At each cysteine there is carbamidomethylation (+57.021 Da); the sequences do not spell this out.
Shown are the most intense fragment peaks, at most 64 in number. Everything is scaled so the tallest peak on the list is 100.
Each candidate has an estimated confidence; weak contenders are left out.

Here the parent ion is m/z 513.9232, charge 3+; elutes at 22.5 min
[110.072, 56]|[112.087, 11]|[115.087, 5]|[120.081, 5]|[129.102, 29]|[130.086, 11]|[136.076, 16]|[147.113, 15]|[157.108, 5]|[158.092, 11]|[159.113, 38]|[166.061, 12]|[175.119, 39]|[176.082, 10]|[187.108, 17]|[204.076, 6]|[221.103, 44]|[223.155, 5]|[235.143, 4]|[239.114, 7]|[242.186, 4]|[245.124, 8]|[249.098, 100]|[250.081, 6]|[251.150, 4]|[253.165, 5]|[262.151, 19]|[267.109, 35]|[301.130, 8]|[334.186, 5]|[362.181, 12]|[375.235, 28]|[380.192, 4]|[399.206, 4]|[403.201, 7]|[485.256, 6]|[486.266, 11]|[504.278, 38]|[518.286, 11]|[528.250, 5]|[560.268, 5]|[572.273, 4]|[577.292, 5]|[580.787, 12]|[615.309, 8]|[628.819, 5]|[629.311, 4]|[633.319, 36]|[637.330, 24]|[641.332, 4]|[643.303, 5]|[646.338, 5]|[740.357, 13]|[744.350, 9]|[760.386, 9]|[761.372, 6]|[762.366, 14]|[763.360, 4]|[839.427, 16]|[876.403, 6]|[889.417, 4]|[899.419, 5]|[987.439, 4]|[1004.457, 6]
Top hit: EHIRQNEEELSR (99%)
PTMs: none
Precursor error: +2.6 ppm
Backbone bonds with an ion: 10 of 11
Species: Homo sapiens
Observed mass: 1538.748 Da
Order not shown by the fragments: E1-H2
Fragment annotation:
[110.072, 56] imm H|[112.087, 11] imm R-NH3|[115.087, 5] ?|[120.081, 5] ?|[129.102, 29] ?|[130.086, 11] ?|[136.076, 16] ?|[147.113, 15] ?|[157.108, 5] y1-H2O|[158.092, 11] y1-NH3|[159.113, 38] ?|[166.061, 12] ?|[175.119, 39] y1|[176.082, 10] ?|[187.108, 17] ?|[204.076, 6] ?|[221.103, 44] ?|[223.155, 5] internal HI-CO|[235.143, 4] ?|[239.114, 7] a2|[242.186, 4] ?|[245.124, 8] y2-NH3|[249.098, 100] b2-H2O|[250.081, 6] ?|[251.150, 4] internal HI|[253.165, 5] ?|[262.151, 19] y2|[267.109, 35] b2|[301.130, 8] ?|[334.186, 5] ?|[362.181, 12] b3-H2O|[375.235, 28] y3|[380.192, 4] b3|[399.206, 4] ?|[403.201, 7] ?|[485.256, 6] ?|[486.266, 11] y4-H2O|[504.278, 38] y4|[518.286, 11] b4-H2O|[528.250, 5] internal RQNE|[560.268, 5] ?|[572.273, 4] y9-NH3(2+)|[577.292, 5] ?|[580.787, 12] y9(2+)|[615.309, 8] y5-H2O|[628.819, 5] y10-NH3(2+)|[629.311, 4] ?|[633.319, 36] y5|[637.330, 24] y10(2+)|[641.332, 4] ?|[643.303, 5] ?|[646.338, 5] b5-H2O|[740.357, 13] ?|[744.350, 9] y6-H2O|[760.386, 9] b6-H2O|[761.372, 6] b6-NH3|[762.366, 14] y6|[763.360, 4] ?|[839.427, 16] ?|[876.403, 6] y7|[889.417, 4] ?|[899.419, 5] ?|[987.439, 4] y8-NH3|[1004.457, 6] y8

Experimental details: The origin of the sample is Homo sapiens. Conditions of this sample: material: cell line; strain: OVCAR5. The peptides come from proteins digested with trypsin. Fragmentation mode: HCD.